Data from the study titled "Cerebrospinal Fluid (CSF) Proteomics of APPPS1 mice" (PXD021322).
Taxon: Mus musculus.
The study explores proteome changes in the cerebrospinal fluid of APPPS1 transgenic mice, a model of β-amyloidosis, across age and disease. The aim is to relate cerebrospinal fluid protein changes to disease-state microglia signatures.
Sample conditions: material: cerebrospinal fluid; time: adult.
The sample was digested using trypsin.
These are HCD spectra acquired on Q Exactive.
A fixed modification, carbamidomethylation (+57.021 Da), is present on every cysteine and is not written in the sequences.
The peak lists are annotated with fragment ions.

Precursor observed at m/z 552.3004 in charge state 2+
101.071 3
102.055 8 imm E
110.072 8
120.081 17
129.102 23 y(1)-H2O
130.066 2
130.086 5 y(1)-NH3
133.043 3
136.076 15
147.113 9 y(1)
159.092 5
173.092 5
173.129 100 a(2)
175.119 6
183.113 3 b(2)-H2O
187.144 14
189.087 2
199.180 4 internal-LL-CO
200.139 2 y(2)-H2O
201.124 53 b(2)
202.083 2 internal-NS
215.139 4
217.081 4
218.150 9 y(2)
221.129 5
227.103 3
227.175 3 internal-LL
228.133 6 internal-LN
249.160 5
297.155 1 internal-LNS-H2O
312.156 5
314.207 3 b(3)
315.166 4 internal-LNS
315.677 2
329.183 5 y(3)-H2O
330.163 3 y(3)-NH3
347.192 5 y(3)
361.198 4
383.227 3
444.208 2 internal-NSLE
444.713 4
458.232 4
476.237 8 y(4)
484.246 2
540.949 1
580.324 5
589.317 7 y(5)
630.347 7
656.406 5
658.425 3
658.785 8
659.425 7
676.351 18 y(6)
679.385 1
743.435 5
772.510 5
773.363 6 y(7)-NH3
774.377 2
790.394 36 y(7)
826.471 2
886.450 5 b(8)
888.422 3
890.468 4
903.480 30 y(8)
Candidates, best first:
* SLLNSLEEAK (prob. 0.99)
Modified residues: none; Elemental formula: C47H82N12O18; Theoretical neutral mass: 1102.5870 Da; Intensity explained: 66%; Backbone bonds with an ion: 8 of 9; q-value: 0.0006; Protein's organism: Mus musculus; Neutral mass: 1102.586 Da; Residues whose order the peaks leave open: S1-L2